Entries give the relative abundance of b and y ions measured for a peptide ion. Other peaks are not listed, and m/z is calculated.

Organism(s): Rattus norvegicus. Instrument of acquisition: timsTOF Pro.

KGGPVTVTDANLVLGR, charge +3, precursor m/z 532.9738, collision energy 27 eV
(173.116, 6) <y3²⁺>; (232.140, 40) <y2>;
(345.224, 66) <y3>; (370.719, 76) <b8²⁺>;
(439.266, 39) <b5>; (444.293, 100) <y4>;
(463.751, 51) <b10²⁺>; (479.769, 46) <y9²⁺>;
(520.772, 57) <b11²⁺>; (540.314, 40) <b6>;
(557.377, 82) <y5>; (639.382, 91) <b7>;
(671.420, 53) <y6>; (740.430, 32) <b8>;
(742.457, 76) <y7>; (855.457, 30) <b9>;
(857.484, 51) <y8>; (926.494, 99) <b10>;
(958.532, 55) <y9>; (1040.537, 53) <b11>;
(1153.621, 16) <b12>

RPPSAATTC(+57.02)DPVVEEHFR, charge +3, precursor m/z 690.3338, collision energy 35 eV
(322.187, 32) <y2>; (359.169, 60) <y5²⁺>;
(391.711, 44) <b8²⁺>; (438.246, 7) <b4>;
(458.238, 44) <y7²⁺>; (459.246, 35) <y3>;
(506.764, 100) <y8²⁺>; (509.283, 33) <b5>;
(529.240, 53) <b10²⁺>; (577.767, 87) <b11²⁺>;
(588.289, 53) <y4>; (627.301, 48) <b12²⁺>;
(676.835, 16) <b13²⁺>; (681.368, 34) <b7>;
(694.817, 32) <y11²⁺>; (717.331, 45) <y5>;
(782.416, 20) <b8>; (816.378, 14) <y14²⁺>;
(816.400, 57) <y6>; (915.468, 49) <y7>;
(942.446, 11) <b9>; (947.941, 31) <b17²⁺>;
(1012.521, 30) <y8>; (1057.473, 29) <b10>;
(1127.548, 37) <y9>; (1253.594, 7) <b12>

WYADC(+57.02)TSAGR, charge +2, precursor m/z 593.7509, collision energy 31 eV
(350.150, 44) <b2>; (390.210, 35) <y4>;
(421.187, 43) <b3>; (491.257, 39) <y5>;
(651.288, 59) <y6>; (766.315, 61) <y7>;
(837.352, 100) <y8>; (1000.415, 82) <y9>

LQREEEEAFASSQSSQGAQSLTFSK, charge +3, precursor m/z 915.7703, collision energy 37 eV
(381.213, 60) <y3>; (595.345, 38) <y5>;
(645.802, 84) <b11²⁺>; (682.377, 77) <y6>;
(689.318, 100) <b12²⁺>; (728.357, 73) <y14²⁺>;
(753.347, 89) <b13²⁺>; (771.873, 79) <y15²⁺>;
(796.863, 72) <b14²⁺>; (840.379, 50) <b15²⁺>;
(916.445, 81) <y18²⁺>; (938.494, 62) <y9>;
(968.438, 99) <b18²⁺>; (1066.553, 36) <y10>;
(1153.585, 63) <y11>; (1183.049, 68) <b22²⁺>;
(1240.617, 48) <y12>; (1455.707, 47) <y14>

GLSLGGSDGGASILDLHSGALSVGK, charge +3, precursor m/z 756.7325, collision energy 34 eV
(258.145, 26) <b3>; (371.229, 24) <b4>;
(428.250, 21) <b5>; (484.780, 16) <y10²⁺>;
(485.272, 13) <b6>; (503.319, 31) <y5>;
(572.304, 13) <b7>; (598.835, 15) <y12²⁺>;
(631.377, 22) <y7>; (687.331, 22) <b8>;
(698.893, 12) <y14²⁺>; (718.409, 15) <y8>;
(791.433, 31) <y17²⁺>; (848.947, 16) <y18²⁺>;
(855.468, 18) <y9>; (872.411, 11) <b11>;
(892.463, 24) <y19²⁺>; (920.974, 24) <y20²⁺>;
(949.484, 100) <y21²⁺>; (1006.026, 21) <y22²⁺>;
(1049.542, 19) <y23²⁺>; (1083.579, 16) <y11>;
(1196.663, 16) <y12>; (1300.638, 10) <b15>

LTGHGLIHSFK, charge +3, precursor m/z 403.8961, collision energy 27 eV
(294.181, 52) <y2>; (381.213, 94) <y3>;
(415.238, 68) <b8²⁺>; (466.241, 85) <b5>;
(469.764, 58) <y8²⁺>; (498.275, 100) <y9²⁺>;
(518.272, 93) <y4>; (548.799, 57) <y10²⁺>;
(579.325, 85) <b6>; (631.356, 99) <y5>;
(692.409, 22) <b7>; (744.440, 50) <y6>;
(801.462, 94) <y7>; (938.521, 11) <y8>

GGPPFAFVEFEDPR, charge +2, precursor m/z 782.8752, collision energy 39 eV
(212.103, 35) <b3>; (272.172, 100) <y2>;
(309.156, 28) <b4>; (387.199, 30) <y3>;
(456.224, 74) <b5>; (516.241, 19) <y4>;
(527.261, 58) <b6>; (663.310, 42) <y5>;
(674.330, 49) <b7>; (773.398, 45) <b8>;
(792.352, 68) <y6>; (891.421, 27) <y7>;
(902.441, 35) <b9>; (1038.489, 25) <y8>;
(1109.526, 13) <y9>; (1256.595, 24) <y10>;
(1293.579, 27) <b12>; (1353.647, 15) <y11>

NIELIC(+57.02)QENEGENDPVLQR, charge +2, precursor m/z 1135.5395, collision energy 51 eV
(228.134, 90) <b2>; (303.178, 22) <y2>;
(357.177, 51) <b3>; (416.262, 84) <y3>;
(470.261, 100) <b4>; (515.330, 68) <y4>;
(583.345, 51) <b5>; (612.383, 52) <y5>;
(727.410, 44) <y6>; (743.376, 63) <b6>;
(841.453, 55) <y7>; (871.434, 50) <b7>;
(970.495, 46) <y8>; (1000.477, 88) <b8>;
(1027.517, 35) <y9>; (1114.520, 45) <b9>;
(1156.559, 31) <y10>; (1243.562, 31) <b10>;
(1270.602, 20) <y11>; (1399.645, 55) <y12>;
(1429.626, 37) <b12>; (1527.703, 15) <y13>;
(1658.696, 15) <b14>; (1687.734, 44) <y14>

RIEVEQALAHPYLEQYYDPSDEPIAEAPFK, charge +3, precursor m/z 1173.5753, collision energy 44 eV
(391.234, 100) <y3>; (872.488, 89) <y8>;
(889.465, 40) <b15²⁺>; (1010.563, 44) <b9>;
(1147.622, 76) <b10>; (1300.642, 33) <y12>

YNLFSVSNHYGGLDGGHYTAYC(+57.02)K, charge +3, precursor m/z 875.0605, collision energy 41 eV
(278.114, 45) <b2>; (391.198, 61) <b3>;
(471.711, 72) <y7²⁺>; (538.266, 67) <b4>;
(541.244, 41) <y4>; (586.245, 96) <y10²⁺>;
(625.298, 75) <b5>; (699.809, 69) <y13²⁺>;
(805.355, 48) <y6>; (811.398, 51) <b7>;
(849.870, 69) <y15²⁺>; (906.892, 100) <y16²⁺>;
(950.408, 75) <y17²⁺>; (999.942, 40) <y18²⁺>;
(1043.458, 57) <y19²⁺>; (1056.457, 45) <y9>;
(1116.992, 70) <y20²⁺>; (1171.484, 8) <y10>

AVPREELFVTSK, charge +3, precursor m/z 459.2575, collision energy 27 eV
(234.145, 43) <y2>; (277.158, 12) <b5²⁺>;
(335.193, 41) <y3>; (434.261, 6) <y4>;
(581.329, 50) <y5>; (603.330, 100) <y10²⁺>;
(652.864, 51) <y11²⁺>; (682.352, 52) <b6>;
(694.413, 35) <y6>; (795.436, 39) <b7>;
(823.456, 15) <y7>; (942.504, 20) <b8>

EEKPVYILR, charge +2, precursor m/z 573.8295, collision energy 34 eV
(288.203, 12) <y2>; (401.287, 11) <y3>;
(564.350, 17) <y4>; (583.309, 9) <b5>;
(663.419, 14) <y5>; (746.372, 21) <b6>;
(760.472, 100) <y6>; (888.567, 21) <y7>